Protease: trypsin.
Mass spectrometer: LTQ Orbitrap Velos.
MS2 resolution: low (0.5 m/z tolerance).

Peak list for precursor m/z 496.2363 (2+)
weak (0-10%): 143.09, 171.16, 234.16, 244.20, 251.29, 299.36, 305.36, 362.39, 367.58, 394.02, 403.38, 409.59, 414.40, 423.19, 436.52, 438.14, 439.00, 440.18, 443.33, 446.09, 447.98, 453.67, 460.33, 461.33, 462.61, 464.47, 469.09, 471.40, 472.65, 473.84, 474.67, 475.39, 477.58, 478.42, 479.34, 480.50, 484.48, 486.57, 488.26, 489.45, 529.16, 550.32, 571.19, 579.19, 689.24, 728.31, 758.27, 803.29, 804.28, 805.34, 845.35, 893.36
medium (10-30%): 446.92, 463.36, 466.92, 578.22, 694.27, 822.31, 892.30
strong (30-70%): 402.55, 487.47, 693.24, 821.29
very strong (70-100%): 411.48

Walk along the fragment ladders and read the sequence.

Precursor (2+) at m/z 496.2363: neutral mass 990.458 Da.

y fragments, read from the C-terminus, starting with one water and one proton (19.018):
y2 234.16: +215.14 = perhaps K/Q + S, or N + T (order unknown)
y(n) 362.39: +128.23 = perhaps K/Q, or A + G (order unknown)
y(n) 463.36: +100.97 = T
y(n) 578.22: +114.86 = D
y(n) 693.24: +115.02 = D
y(n) 821.29: +128.05 = K/Q
y(n) 892.30: +71.01 = A
What is left from the last y ion to MH+: 99.17 = V

b series, read from the N-terminus, beginning at a proton (1.007):
b2 171.16: +170.15 = perhaps A + V, or G + L/I (order unknown)
b3 299.36: +128.20 = K/Q
b4 414.40: +115.04 = D
b5 529.16: +114.76 = D
b(n) 758.27: +229.11 = perhaps D + N, or K/Q + T (order unknown)
The whole peptide (MH+ - H2O) lies 215.18 above the last b ion, matching perhaps K/Q + S, or N + T (order unknown)

Result: VA(K/Q)DDT<128.23><215.14>, incomplete where a mass is shown.

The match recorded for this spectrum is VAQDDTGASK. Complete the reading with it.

The gap of 128.23 is GA, calculated 128.059.
The gap of 215.14 is SK, calculated 215.127.
Its calculated mass is 990.462 Da, and the precursor gives 990.458.

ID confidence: high, 99%
Explained peaks:
171.16 → b2
234.16 → y2
299.36 → b3
362.39 → y4
411.48 → y8²⁺
414.40 → b4
446.92 → y9²⁺
463.36 → y5
464.47 → y5 13C
487.47 → p-H2O²⁺
529.16 → b5
578.22 → y6
579.19 → y6 13C
693.24 → y7
694.27 → y7 13C
758.27 → b8
803.29 → y8-H2O
804.28 → y8-NH3
805.34 → y8-NH3 13C
821.29 → y8
822.31 → y8 13C
892.30 → y9
893.36 → y9 13C